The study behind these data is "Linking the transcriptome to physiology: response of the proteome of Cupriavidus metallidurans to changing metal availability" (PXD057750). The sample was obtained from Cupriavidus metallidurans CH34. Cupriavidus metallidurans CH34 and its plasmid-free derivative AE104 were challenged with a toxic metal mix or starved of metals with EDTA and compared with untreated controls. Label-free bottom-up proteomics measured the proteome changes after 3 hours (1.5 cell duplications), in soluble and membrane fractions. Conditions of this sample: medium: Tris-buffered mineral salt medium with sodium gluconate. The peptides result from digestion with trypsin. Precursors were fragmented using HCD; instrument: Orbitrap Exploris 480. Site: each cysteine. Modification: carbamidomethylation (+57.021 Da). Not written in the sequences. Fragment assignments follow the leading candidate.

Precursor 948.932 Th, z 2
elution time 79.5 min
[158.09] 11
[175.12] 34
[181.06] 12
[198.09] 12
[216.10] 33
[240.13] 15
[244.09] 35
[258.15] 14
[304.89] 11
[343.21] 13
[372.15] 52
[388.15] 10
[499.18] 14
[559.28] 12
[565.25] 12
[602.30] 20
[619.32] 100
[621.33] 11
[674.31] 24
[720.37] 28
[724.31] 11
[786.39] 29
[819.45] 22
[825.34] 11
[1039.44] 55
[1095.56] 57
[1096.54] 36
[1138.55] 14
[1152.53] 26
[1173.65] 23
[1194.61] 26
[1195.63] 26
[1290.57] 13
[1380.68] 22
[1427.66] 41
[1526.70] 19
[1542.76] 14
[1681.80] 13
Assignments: 158.09 y1-NH3+, 175.12 y1+, 198.09 b2-H2O+, 216.10 b2+, 388.15 b4+, 499.18 b5-H2O+, 602.30 y5-NH3+, 619.32 y5+, 720.37 y6+, 819.45 y7+, 1095.56 y9+, 1194.61 y10+, 1380.68 y12+, 1681.80 y15+
Hits:
  SQGDEGEVFEVTPPSYR	99%
Molecular formula: C82H121N21O31 | Order taken from the database: S1-Q2, G3-D4, G6-E7, F9-E10, P13-Y16